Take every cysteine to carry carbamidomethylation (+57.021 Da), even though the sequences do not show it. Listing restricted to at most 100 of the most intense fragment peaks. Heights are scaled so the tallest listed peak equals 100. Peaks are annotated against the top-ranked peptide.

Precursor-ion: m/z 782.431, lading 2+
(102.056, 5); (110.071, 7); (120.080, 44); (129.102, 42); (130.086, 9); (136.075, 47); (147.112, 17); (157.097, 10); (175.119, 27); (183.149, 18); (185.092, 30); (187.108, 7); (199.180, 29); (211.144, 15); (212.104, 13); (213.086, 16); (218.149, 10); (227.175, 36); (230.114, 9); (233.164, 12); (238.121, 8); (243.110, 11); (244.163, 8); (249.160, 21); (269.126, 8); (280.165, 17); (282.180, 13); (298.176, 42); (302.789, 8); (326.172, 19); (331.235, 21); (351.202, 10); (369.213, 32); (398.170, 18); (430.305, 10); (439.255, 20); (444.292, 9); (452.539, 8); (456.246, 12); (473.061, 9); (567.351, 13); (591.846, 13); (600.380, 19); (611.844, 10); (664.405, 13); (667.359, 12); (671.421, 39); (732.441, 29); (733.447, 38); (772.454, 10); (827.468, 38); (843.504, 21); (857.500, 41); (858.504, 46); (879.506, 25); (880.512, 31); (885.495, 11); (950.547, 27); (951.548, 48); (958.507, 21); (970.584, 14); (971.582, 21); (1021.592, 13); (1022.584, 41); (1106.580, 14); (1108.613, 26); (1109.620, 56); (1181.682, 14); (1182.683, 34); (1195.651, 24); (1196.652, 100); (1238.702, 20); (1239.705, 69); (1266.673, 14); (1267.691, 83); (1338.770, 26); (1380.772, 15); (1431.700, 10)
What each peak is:
immonium F: 120.080
a2: 157.097
y1: 175.119
b2: 185.092
int(SAA-H2O): 212.104
int(SAA): 230.114
b3-H2O: 280.165
int(PLA): 282.180
b3: 298.176
b4-H2O: 351.202
b4: 369.213
b5: 456.246
y6: 732.441
y7: 879.506
y8: 950.547
y9: 1021.592
y10: 1108.613
y11: 1195.651
y12: 1266.673
Suggested sequence: SPLASSAAFPLSLFR 0.99
Modifications: none; Molecular formula: C73H114N18O20; Theoretical neutral mass: 1562.8457 Da; Share of listed intensity explained: 23%; Bonds covered: 9 of 14; Observed mass: 1562.847 Da; Order not shown by the fragments: S1-P2, P10-F14
Probably co-isolated: YIKPLDLPDANFMYAYVIAK/3 at m/z 782.41, with y1 147.112, y2 218.149, y3 331.235, y4 430.305, y6 664.405, y7 827.468, y8 958.507

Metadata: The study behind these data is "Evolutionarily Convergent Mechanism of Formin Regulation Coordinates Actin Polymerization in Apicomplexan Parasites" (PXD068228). The analysed material came from Toxoplasma gondii ME49. Experimental condition: strain: ME49; extract: in-gel tryptic digest. The sample was digested using trypsin. Instrument | Orbitrap Eclipse.